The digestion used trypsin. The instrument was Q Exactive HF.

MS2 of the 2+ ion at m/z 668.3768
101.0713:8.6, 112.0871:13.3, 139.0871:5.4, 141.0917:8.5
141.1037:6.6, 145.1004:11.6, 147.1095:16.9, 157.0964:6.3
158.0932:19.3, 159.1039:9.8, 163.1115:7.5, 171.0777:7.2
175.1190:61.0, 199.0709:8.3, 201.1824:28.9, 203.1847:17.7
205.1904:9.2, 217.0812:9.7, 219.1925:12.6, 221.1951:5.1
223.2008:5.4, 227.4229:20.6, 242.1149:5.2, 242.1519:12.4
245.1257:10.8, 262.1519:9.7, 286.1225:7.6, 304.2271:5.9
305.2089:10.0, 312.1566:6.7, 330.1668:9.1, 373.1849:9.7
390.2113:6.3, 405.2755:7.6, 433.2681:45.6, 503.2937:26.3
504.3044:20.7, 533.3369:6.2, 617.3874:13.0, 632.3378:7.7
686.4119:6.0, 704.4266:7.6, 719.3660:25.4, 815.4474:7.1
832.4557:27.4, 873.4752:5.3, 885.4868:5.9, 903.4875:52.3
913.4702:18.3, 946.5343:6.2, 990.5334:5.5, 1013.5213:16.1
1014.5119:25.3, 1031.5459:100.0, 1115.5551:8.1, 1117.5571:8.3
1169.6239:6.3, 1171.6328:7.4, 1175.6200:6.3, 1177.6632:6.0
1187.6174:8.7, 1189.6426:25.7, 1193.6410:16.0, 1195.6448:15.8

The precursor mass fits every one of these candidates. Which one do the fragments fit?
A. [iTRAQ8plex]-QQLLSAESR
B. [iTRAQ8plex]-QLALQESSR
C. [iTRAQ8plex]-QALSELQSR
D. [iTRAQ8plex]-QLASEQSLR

Candidate C, [iTRAQ8plex]-QALSELQSR. For the b and y ions, the match counts are 4 for A, 6 for B, 13 for C and 8 for D.

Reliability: 0.99
Fragment matches:
ion	m/z
immonium Q	101.0713
immonium R-NH3	112.0871
y1-NH3	158.0932
y1	175.1190
SE-H2O internal	199.0709
SE internal	217.0812
LQ internal	242.1519
y2-NH3	245.1257
y2	262.1519
LSE-H2O internal	312.1566
LSE internal	330.1668
y3-NH3	373.1849
y3	390.2113
a1	405.2755
b1	433.2681
y4	503.2937
b2	504.3044
b3	617.3874
y5	632.3378
b4-H2O	686.4119
b4	704.4266
y6	719.3660
b5-H2O	815.4474
y7	832.4557
y8-H2O	885.4868
y8	903.4875
b6	946.5343